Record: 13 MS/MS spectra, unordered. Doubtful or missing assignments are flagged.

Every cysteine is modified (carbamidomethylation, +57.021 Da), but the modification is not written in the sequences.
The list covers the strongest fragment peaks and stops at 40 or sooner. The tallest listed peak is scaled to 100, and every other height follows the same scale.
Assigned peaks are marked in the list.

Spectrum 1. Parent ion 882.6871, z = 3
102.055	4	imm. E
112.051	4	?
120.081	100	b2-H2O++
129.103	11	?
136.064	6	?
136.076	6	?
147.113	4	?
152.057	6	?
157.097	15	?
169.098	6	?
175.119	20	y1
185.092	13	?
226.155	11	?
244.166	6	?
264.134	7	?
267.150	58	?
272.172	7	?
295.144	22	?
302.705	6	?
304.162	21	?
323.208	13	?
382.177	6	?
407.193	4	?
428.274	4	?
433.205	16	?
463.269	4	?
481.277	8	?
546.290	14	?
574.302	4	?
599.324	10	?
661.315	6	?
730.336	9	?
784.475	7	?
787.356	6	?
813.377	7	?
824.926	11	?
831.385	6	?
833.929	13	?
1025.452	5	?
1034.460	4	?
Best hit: KQNGGEDEAGDDSDDEPIMSS(ph)RGR picked at isotope +1 (unlikely, 10%) / KQNGGEDEAGDDSDDEPIMS(ph)SRGR picked at isotope +1 (unlikely, 10%) / KQNGGEDEAGDDS(ph)DDEPIMSSRGR picked at isotope +1 (unlikely, 5%)
Too few site-determining ions to place the modification firmly.

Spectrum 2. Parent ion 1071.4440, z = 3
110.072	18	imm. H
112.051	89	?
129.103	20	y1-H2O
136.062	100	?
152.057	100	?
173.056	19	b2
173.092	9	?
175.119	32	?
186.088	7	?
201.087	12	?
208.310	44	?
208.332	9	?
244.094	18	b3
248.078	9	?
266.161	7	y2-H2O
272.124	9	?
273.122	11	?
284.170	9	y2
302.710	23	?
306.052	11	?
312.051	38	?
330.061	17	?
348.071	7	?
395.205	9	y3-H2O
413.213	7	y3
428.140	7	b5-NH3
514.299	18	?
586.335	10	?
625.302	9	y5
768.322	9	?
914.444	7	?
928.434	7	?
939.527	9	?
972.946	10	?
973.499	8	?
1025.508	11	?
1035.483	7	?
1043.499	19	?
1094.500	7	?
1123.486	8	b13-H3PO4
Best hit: DGASNAGNAAT(ph)PNGSQTGISRPPSMS(ph)PDEHK picked at isotope +1 (unlikely, 10%) / DGASNAGNAATPNGSQTGISRPPS(ph)MS(ph)PDEHK picked at isotope +1 (unlikely, 5%) / DGASNAGNAATPNGSQTGIS(ph)RPPSMS(ph)PDEHK picked at isotope +1 (unlikely, 5%) / DGASNAGNAATPNGS(ph)QTGISRPPSMS(ph)PDEHK picked at isotope +1 (unlikely, 5%)
Too few site-determining ions to place the modification firmly.

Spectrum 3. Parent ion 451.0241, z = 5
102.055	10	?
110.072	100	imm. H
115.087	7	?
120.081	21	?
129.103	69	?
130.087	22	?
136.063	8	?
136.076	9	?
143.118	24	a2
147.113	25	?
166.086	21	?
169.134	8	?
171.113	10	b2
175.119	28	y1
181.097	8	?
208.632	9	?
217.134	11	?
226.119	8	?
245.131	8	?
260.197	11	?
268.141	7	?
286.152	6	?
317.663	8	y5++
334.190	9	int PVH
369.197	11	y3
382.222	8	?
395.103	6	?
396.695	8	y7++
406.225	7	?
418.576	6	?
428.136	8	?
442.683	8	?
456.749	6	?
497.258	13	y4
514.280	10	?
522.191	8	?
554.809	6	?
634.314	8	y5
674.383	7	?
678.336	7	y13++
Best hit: IGLPVHPT(ph)PPSGPQSAHQGHR picked at isotope +1 (probable, 85%) / IGLPVHPTPPS(ph)GPQSAHQGHR picked at isotope +1 (unlikely, 5%)
Too few site-determining ions to place the modification firmly.

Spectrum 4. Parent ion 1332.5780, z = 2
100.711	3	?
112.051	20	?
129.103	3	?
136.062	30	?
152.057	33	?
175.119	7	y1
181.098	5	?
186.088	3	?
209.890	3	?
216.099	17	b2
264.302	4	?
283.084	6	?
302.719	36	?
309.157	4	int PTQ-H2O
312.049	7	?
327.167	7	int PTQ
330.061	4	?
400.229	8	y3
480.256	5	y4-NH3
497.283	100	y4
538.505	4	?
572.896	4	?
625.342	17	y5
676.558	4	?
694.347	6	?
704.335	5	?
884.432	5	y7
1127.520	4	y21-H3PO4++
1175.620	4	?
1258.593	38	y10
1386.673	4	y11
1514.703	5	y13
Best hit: SQPT(ph)PTQSAGN(deam)GAQPYNMQQPPQR (probable, 85%)

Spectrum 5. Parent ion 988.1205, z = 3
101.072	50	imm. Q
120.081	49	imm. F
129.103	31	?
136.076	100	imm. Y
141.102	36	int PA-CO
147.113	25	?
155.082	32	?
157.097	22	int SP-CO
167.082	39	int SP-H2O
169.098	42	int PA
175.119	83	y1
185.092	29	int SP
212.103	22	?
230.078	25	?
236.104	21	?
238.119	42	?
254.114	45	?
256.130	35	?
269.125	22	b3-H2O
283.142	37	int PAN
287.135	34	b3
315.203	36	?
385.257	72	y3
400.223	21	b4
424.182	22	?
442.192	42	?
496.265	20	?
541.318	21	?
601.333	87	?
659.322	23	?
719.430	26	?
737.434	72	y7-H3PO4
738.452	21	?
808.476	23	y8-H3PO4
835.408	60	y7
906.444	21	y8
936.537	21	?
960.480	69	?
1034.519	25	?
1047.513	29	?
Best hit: ASQLASSPLFYEPSS(ph)PANGAAPVSS(ph)PLR picked at isotope +1 (unlikely, 25%) / ASQLASS(ph)PLFYEPSSPANGAAPVSS(ph)PLR picked at isotope +1 (unlikely, 25%) / ASQLASSPLFYEPS(ph)SPANGAAPVSS(ph)PLR picked at isotope +1 (unlikely, 10%) / ASQLASSPLFYEPSS(ph)PANGAAPVS(ph)SPLR picked at isotope +1 (unlikely, 5%)
Too few site-determining ions to place the modification firmly.

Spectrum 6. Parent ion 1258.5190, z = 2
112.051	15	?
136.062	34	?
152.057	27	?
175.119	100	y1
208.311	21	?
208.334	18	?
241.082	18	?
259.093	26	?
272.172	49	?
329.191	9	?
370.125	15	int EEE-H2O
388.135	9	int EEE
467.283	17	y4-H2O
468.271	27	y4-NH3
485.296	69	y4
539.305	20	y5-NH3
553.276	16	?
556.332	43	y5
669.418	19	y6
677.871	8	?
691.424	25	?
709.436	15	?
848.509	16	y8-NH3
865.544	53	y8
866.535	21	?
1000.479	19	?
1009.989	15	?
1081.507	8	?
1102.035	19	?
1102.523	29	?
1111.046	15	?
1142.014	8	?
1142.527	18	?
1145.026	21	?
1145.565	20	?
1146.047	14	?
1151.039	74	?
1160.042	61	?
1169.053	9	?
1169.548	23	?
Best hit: WDEEEEESS(ph)APNS(ph)PVLAPGRR picked at isotope +1 (possible, 45%) / WDEEEEES(ph)SAPNS(ph)PVLAPGRR picked at isotope +1 (possible, 40%)
Too few site-determining ions to place the modification firmly.

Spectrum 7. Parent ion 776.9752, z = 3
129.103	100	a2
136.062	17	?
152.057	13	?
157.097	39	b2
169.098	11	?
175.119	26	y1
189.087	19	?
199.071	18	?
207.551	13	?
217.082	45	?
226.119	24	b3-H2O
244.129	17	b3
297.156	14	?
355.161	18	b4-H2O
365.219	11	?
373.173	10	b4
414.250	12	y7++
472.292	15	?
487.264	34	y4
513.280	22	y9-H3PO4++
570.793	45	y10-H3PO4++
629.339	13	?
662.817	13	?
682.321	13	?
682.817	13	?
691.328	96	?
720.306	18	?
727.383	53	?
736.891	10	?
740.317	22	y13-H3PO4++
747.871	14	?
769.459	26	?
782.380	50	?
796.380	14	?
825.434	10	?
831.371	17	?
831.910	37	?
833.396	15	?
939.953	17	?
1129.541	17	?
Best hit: GVSEVS(ph)IGS(ph)DDS(ph)ELARPNTR (probable, 85%)

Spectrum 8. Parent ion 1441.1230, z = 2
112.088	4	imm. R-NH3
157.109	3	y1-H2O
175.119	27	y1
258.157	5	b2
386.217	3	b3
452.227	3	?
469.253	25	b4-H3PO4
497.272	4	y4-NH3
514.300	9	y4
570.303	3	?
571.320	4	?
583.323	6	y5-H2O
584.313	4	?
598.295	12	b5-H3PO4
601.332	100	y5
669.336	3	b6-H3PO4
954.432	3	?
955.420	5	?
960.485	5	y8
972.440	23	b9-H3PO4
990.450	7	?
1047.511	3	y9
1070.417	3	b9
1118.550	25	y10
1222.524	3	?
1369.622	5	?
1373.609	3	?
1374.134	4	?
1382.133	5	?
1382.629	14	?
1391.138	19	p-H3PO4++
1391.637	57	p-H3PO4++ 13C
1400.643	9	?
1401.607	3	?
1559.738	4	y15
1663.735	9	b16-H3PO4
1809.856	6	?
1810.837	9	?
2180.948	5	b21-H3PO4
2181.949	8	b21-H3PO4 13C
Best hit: RTQT(ph)EATSDSYPGTADASPFDSPLER picked at isotope +2 (probable, 95%)

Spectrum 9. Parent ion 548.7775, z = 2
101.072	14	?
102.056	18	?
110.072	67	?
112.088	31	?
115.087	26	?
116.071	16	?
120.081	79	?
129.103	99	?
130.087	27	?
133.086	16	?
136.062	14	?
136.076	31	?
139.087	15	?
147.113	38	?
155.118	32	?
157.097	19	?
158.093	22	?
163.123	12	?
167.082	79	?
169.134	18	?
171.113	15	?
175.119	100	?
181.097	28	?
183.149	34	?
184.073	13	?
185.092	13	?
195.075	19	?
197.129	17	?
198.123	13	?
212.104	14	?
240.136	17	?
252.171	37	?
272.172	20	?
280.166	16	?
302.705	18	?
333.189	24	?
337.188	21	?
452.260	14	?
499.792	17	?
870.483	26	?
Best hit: no peptide assigned

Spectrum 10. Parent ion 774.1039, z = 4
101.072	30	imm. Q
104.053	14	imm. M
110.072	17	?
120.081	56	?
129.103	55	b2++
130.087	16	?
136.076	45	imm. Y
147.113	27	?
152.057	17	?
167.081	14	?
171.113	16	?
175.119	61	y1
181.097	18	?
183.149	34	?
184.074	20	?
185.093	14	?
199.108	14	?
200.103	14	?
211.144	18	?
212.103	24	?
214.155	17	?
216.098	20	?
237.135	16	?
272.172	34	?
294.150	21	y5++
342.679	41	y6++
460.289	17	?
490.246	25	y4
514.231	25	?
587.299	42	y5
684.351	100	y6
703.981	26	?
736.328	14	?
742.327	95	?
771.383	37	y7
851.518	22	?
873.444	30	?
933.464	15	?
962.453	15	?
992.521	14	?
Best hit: KKS(ph)ISDLSEDSYAQSATTNNTSPPPSMR picked at isotope +1 (unlikely, 10%) / KKSISDLSEDSYAQS(ph)ATTNNTSPPPSMR picked at isotope +1 (unlikely, 10%) / KKSIS(ph)DLSEDSYAQSATTNNTSPPPSMR picked at isotope +1 (unlikely, 10%) / KKSISDLS(ph)EDSYAQSATTNNTSPPPSMR picked at isotope +1 (unlikely, 10%)
Too few site-determining ions to place the modification firmly.

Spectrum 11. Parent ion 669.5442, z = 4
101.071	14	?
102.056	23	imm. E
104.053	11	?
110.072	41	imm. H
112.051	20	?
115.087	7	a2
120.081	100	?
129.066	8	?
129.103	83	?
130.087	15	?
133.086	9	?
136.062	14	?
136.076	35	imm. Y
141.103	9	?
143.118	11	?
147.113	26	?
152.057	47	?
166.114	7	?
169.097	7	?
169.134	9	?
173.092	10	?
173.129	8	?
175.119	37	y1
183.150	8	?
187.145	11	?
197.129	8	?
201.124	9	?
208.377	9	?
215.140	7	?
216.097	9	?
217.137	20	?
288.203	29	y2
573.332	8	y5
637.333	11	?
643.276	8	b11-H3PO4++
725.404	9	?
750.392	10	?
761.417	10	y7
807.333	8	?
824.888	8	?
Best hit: AAS(ph)RHHYDYSDEESLASTGIDIR picked at isotope +2 (unlikely, 15%) / AASRHHY(ph)DYSDEESLASTGIDIR picked at isotope +2 (unlikely, 10%) / AASRHHYDY(ph)SDEESLASTGIDIR picked at isotope +2 (unlikely, 10%) / AASRHHYDYS(ph)DEESLASTGIDIR picked at isotope +2 (unlikely, 10%)
Too few site-determining ions to place the modification firmly.

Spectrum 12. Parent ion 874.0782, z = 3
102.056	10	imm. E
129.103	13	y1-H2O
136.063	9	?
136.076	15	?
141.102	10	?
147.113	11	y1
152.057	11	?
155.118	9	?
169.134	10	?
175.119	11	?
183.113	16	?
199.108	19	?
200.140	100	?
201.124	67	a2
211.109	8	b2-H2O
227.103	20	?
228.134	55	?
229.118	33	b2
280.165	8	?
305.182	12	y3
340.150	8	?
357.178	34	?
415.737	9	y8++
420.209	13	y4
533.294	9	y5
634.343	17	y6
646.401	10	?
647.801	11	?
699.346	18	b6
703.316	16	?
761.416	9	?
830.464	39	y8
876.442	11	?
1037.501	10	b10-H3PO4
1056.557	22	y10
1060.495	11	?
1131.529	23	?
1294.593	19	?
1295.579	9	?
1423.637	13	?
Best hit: DLADQRPATS(ph)PSGTSPEPVTIDASK (possible, 45%) / DLADQRPATSPSGTS(ph)PEPVTIDASK (unlikely, 25%) / DLADQRPAT(ph)SPSGTSPEPVTIDASK (unlikely, 10%)
Too few site-determining ions to place the modification firmly.

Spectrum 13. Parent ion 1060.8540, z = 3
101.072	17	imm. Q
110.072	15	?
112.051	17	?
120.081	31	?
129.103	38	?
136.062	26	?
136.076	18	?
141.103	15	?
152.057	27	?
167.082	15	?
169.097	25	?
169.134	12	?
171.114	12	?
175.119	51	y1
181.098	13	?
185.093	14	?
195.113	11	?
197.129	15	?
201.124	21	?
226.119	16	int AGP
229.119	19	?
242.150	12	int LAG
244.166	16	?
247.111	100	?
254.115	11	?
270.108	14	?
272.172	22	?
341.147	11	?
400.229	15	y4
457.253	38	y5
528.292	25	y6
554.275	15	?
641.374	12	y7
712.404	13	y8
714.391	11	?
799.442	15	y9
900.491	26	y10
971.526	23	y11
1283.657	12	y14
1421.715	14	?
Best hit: KAIQNGT(ph)PLSPTLAGISS(ph)PSQATSALAGPGAR picked at isotope +1 (unlikely, 25%) / KAIQNGTPLS(ph)PTLAGISS(ph)PSQATSALAGPGAR picked at isotope +1 (unlikely, 15%) / KAIQNGT(ph)PLS(ph)PTLAGISSPSQATSALAGPGAR picked at isotope +1 (unlikely, 15%) / KAIQNGT(ph)PLSPTLAGIS(ph)SPSQATSALAGPGAR picked at isotope +1 (unlikely, 5%)
Too few site-determining ions to place the modification firmly.

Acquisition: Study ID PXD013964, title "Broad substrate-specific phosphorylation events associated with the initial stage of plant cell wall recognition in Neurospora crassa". Organism of origin: Neurospora crassa. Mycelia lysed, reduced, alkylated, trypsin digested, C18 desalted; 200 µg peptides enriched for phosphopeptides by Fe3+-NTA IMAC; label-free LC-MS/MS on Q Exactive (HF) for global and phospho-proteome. Protein cleavage by trypsin.